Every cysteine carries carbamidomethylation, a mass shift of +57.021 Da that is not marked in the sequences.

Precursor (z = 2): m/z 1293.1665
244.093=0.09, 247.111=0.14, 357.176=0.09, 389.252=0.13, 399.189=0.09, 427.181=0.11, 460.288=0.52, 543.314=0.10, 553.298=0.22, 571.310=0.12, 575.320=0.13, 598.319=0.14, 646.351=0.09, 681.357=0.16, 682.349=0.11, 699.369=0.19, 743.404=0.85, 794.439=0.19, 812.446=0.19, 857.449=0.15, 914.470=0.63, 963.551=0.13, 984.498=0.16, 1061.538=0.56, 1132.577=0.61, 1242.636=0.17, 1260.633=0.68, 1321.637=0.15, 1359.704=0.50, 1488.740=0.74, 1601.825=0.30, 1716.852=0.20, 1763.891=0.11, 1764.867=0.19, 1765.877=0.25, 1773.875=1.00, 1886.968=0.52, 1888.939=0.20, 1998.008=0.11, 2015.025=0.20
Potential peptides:
#1 TLGEGLQLGDIEVQAFGNPADATLR (99%)
Mods: none
Chemical formula: C112H181N31O39
Mass error: +2.0 ppm
Explained intensity: 87%
Bonds covered: 18 of 24
Source protein: Protein-export membrane protein SecF (secF, A0A3G8M5W3)
Residues: 70-94
Observed mass: 2584.318 Da
Peak annotations: internal GEG = 244.09, internal EVQ = 357.18, y3 = 389.25, y4 = 460.29, a6 = 543.31, b6-H2O = 553.30, b6 = 571.31, y5 = 575.32, y6 = 646.35, b7-H2O = 681.36, b7-NH3 = 682.35, b7 = 699.37, y7 = 743.40, b8-H2O = 794.44, b8 = 812.45, y8 = 857.45, y9 = 914.47, b10 = 984.50, y10 = 1061.54, y11 = 1132.58, y24²⁺ = 1242.64, y12 = 1260.63, y13 = 1359.70, y14 = 1488.74, y15 = 1601.83, y16 = 1716.85, y17 = 1773.88, y18 = 1886.97, y19-NH3 = 1998.01, y19 = 2015.03

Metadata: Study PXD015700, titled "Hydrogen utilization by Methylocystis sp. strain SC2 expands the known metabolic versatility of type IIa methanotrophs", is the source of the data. Material from Methylocystis hydrogenophila was analysed. Recorded for this sample: strain: SC2; material: cells. Proteolytic enzyme: trypsin. Acquisition instrument: Q Exactive.